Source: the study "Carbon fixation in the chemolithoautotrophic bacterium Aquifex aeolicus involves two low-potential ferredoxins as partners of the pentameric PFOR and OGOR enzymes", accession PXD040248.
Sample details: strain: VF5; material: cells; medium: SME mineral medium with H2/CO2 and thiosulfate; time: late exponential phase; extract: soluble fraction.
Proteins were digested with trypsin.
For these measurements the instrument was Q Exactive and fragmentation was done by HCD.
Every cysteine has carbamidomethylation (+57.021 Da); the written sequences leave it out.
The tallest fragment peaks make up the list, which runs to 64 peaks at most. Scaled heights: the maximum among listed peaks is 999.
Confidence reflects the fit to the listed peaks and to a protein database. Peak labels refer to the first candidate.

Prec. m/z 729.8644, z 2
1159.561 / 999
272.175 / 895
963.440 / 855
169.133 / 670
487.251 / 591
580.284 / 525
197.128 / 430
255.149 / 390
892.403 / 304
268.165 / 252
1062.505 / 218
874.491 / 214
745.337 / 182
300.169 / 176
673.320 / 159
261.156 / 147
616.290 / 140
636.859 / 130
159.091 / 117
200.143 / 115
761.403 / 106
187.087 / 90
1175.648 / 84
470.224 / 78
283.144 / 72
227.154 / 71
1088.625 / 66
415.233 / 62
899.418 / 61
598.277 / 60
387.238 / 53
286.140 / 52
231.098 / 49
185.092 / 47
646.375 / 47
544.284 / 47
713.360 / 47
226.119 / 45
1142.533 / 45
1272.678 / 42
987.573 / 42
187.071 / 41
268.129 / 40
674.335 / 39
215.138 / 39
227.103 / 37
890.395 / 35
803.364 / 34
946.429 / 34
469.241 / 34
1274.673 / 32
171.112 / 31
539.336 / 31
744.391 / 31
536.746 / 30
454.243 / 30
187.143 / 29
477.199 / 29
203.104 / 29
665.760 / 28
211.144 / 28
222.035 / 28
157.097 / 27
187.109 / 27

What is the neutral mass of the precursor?
It is 1457.714 Da, since (m/z − 1.00728) × 2 gives that value.

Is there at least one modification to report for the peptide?
The answer is no.

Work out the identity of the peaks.
y2 +NK 261.156, y4 +PE 487.251, y5 +E 616.290, y6 +E 745.337, y7 +F 892.403, y8 +A 963.440, y9 +V 1062.505, y10 +P 1159.561, y10(2+) 580.284, b2 +WL 300.169, y4-18 469.241, y4-17 470.224, y5-18 598.277, y10-17 1142.533, a2 272.175, int PV-28 169.133, int VA 171.112, int PV 197.128, int LP 211.144, int EP 227.103, int PVA 268.165, int PVAF 415.233, int AFEE 477.199, int PVAFEE 673.320, Imm-W 159.091

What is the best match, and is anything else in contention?
- WLPVAFEEPENK 99%

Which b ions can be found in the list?
b2.

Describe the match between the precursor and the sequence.
Compared with the calculated m/z (729.8668), the error amounts to -3.3 ppm.

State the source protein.
1,3 propanediol dehydrogenase (dhaT, O67218), residues 230 to 241.